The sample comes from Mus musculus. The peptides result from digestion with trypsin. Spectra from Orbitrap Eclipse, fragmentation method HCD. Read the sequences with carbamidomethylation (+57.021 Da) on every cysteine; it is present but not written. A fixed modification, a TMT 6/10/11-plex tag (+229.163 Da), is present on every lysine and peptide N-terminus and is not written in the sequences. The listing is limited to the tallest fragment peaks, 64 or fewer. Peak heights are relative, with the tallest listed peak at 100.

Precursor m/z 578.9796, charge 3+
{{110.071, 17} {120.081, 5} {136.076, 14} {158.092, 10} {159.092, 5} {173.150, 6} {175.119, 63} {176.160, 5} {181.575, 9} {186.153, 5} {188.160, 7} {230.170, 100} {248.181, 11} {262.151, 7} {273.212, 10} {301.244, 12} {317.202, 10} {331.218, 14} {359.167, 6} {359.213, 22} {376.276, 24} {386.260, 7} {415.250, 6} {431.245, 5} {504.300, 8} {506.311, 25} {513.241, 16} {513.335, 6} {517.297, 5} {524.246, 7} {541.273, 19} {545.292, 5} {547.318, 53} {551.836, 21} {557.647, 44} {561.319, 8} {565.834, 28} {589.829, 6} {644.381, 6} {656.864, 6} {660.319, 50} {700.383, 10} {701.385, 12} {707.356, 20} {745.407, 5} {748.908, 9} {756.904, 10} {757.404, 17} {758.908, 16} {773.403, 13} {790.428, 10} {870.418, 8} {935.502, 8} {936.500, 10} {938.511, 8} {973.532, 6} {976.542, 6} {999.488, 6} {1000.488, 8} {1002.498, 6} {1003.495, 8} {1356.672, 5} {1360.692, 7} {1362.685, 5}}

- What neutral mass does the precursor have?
  1733.917 Da, calculated as (m/z − 1.00728) × 3.

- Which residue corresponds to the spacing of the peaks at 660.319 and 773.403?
  A gap of 113.084 fits leucine or isoleucine (L/I), residue mass 113.084.

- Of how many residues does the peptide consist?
  The peptide has 10 residues.

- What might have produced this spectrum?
  EWDLKPM[+15.9949]ADR (confident, 99%)

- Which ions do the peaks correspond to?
  158.092 = y1-NH3 | 159.092 = imm. W | 175.119 = y1 | 230.170 = tag ion | 331.218 = a1 | 359.213 = b1 | 517.297 = a2 | 541.273 = y5-CH4SO | 545.292 = b2 | 557.647 = parent-CH4SO 3+ | 565.834 = b5 2+ | 660.319 = b3 | 745.407 = a4 | 773.403 = b4

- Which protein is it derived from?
  Delta-1-pyrroline-5-carboxylate dehydrogenase, mitochondrial (Aldh4a1, Q8CHT0), residues 114 to 123.